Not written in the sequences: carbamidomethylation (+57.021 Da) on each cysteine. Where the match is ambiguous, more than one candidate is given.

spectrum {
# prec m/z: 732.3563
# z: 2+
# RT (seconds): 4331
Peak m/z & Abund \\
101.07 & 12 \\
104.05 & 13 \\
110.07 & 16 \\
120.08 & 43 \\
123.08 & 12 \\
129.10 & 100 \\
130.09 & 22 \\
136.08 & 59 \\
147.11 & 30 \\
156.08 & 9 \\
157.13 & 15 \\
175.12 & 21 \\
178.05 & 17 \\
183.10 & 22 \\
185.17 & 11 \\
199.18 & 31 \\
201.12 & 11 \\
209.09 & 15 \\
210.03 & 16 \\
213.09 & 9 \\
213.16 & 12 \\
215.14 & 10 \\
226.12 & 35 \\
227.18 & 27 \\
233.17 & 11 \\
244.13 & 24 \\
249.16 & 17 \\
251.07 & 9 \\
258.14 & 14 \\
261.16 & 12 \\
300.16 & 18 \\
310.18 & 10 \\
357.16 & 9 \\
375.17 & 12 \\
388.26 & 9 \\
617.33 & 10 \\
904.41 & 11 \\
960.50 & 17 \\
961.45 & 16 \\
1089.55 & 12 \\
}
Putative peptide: DKM(ox)E(me)ALENDLQK
Confidence: outside chance
Next best: DKM(ox)EALE(me)NDLQK - outside chance
The fragments leave the site open.
Peak assignments under the best match:
129.10: y1-H2O
226.12: b2-H2O
147.11: y1
244.13: b2
130.09: y1-NH3
258.14: y2-NH3
104.05: M immonium
101.07: Q immonium
617.33: y5
388.26: y3

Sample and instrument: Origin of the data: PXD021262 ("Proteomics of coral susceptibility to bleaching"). Experimental condition: organism: Montipora capitata; material: coral tissue and skeletal matrix. Proteolytic enzyme: trypsin. Spectra were acquired by HCD fragmentation; the instrument was Q Exactive.